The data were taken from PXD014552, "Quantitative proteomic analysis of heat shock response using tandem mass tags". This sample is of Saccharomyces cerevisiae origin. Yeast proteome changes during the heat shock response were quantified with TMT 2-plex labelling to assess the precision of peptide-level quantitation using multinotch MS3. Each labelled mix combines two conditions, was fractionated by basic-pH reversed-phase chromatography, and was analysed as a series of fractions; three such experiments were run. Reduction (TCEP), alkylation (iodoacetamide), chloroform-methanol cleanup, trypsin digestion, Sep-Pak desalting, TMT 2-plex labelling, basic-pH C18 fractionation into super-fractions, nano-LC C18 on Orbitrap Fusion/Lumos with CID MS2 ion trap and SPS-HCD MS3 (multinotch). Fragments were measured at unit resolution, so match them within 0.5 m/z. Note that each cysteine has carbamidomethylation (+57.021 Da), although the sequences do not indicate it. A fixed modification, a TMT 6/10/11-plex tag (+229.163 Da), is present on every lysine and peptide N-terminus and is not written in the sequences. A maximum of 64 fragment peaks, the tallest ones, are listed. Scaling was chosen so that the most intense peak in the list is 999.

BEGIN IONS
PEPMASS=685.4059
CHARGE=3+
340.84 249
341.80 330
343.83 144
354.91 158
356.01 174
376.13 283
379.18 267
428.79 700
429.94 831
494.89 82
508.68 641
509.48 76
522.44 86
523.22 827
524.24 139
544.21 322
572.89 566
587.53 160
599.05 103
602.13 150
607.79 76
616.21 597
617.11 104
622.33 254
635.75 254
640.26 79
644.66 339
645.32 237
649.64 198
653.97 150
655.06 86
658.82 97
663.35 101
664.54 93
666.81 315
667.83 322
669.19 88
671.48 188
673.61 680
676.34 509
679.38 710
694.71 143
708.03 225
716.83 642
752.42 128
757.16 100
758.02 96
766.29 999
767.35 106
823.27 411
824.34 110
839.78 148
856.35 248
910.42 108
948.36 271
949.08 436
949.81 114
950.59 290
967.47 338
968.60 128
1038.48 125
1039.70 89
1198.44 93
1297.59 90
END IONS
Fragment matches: 343.83: b(2)²⁺ | 376.13: y(1) | 379.18: b(3)²⁺ | 428.79: b(4)²⁺ | 508.68: b(5)²⁺ | 523.22: y(2) | 524.24: y(2) iso1 | 544.21: b(6)²⁺ | 572.89: b(7)²⁺ | 616.21: b(8)²⁺ | 622.33: y(3) | 635.75: b(9)-H2O²⁺ | 640.26: y(11)-H2O²⁺ | 644.66: b(9)²⁺ | 649.64: y(11)²⁺ | 708.03: b(11)-H2O²⁺ | 716.83: b(11)²⁺ | 766.29: y(5) or b(12)²⁺ | 823.27: y(6) | 824.34: y(6) iso1 | 839.78: b(13)²⁺ | 856.35: b(4) | 910.42: y(7) | 967.47: y(8) | 968.60: y(8) iso1 | 1038.48: y(9) | 1198.44: y(10) | 1297.59: y(11)
Sequences that fit:
1) KVAVCAGSGSGVFK, 99%
Chemical formula: C83[13C]12H159N20[15N]3O24S | Theoretical neutral mass: 2053.1963 Da | Error: -0.2 ppm | Intensity explained: 54% | Bonds covered: 11 of 13 | Neutral mass: 2053.196 Da | Order taken from the database: K1-V2, S10-G11